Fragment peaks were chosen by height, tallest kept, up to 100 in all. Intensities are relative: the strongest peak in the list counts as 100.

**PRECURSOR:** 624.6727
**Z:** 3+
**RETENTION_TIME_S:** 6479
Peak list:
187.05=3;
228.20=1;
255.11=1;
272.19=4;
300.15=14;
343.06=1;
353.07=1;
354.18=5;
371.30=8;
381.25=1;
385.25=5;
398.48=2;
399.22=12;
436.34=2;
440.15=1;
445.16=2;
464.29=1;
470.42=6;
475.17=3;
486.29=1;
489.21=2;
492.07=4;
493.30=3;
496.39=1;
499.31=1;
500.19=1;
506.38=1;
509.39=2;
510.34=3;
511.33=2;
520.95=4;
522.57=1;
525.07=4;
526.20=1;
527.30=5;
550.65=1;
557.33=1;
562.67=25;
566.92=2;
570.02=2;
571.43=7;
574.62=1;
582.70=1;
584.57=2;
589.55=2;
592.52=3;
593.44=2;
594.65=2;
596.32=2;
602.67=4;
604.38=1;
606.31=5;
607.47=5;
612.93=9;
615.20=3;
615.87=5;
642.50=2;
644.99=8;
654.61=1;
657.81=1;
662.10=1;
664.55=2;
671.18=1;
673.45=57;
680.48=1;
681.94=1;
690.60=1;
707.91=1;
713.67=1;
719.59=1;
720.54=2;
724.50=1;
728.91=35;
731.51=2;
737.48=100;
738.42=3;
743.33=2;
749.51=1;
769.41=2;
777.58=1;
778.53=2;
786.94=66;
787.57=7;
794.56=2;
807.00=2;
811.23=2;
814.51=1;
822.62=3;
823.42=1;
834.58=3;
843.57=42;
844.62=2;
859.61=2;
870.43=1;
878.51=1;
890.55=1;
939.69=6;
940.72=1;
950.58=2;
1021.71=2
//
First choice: GELVQGFTTPGQFLHLK - 99%
Mods: none; Calculated mass: 1870.9941 Da; Precursor mass error: +1.1 ppm; Explained intensity: 59%; Bond coverage: 8 of 16; From protein: Dihydroorotate dehydrogenase B (NAD(+)), electron transfer subunit (pyrK, P25983); Protein's organism: Bacillus subtilis; Precursor neutral mass: 1870.996 Da; Stretches of unproven order: G1-E2, P10-K17
Peaks accounted for:
* 939.69 = y8
* 470.42 = y8++
* 520.95 = y9++
* 571.43 = y10++
* 644.99 = y11++
* 673.45 = y12++
* 737.48 = y13++
* 786.94 = y14++
* 843.57 = y15++
* 187.05 = b2
* 300.15 = b3
* 399.22 = b4
* 527.30 = b5
* 731.51 = b7
* 272.19 = a3
* 940.72 = y8 isotope

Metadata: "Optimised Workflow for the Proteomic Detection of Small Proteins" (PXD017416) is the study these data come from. The sample was obtained from Bacillus subtilis subsp. subtilis str. 168. Sample details: strain: 168 trp+; material: cells; extract: trypsin digest; method: LTQ Orbitrap Elite, CID. The proteins underwent trypsin digestion. Fragmented by CID. Expect fragment mass errors of up to 0.5 m/z.